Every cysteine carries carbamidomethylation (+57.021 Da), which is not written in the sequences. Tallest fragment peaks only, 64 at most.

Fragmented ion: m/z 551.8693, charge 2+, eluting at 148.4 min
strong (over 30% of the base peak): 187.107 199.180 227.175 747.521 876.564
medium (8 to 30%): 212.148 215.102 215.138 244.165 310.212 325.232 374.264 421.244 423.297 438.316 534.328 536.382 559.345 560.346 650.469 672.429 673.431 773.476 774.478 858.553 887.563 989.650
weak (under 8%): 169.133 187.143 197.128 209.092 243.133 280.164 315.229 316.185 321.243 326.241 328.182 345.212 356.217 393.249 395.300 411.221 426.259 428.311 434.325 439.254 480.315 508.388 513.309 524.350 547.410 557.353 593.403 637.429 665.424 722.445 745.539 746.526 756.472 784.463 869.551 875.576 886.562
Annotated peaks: y2 +GK[Label:13C(6)15N(2)] 212.15 | y3 +L 325.23 | y4 +L 438.32 | y6 +VL 650.47 | y7 +P 747.52 | y7 2+ 374.26 | y8 +E 876.56 | y9 +L 989.65 | b2 +LL 227.18 | b3 +E 356.22 | b6 +PVL 665.42 | y8-H2O 858.55 | b5-H2O 534.33 | a2 199.18 | a6 637.43 | PV-CO internal 169.13 | PV internal 197.13 | LE-CO internal 215.14 | LE internal 243.13 | PVL internal 310.21 | VLL internal 326.24 | PVLL internal 423.30 | LEPV internal 439.25 | PVLLL internal 536.38 | PVLLLG internal 593.40
Sequences that fit:
1. LLEPVLLLGK[Label:13C(6)15N(2)] (prob. 99%)
Molecular formula: C47[13C]6H95N9[15N]2O13; Calculated mass: 1101.7253 Da; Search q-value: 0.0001

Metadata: organism=Homo sapiens. Sample conditions: strain: HEK293T; material: cells; extract: FLAG pull-down of PP7-tagged RNA. enzyme=trypsin. Spectra were acquired by HCD fragmentation; the instrument was Orbitrap Fusion.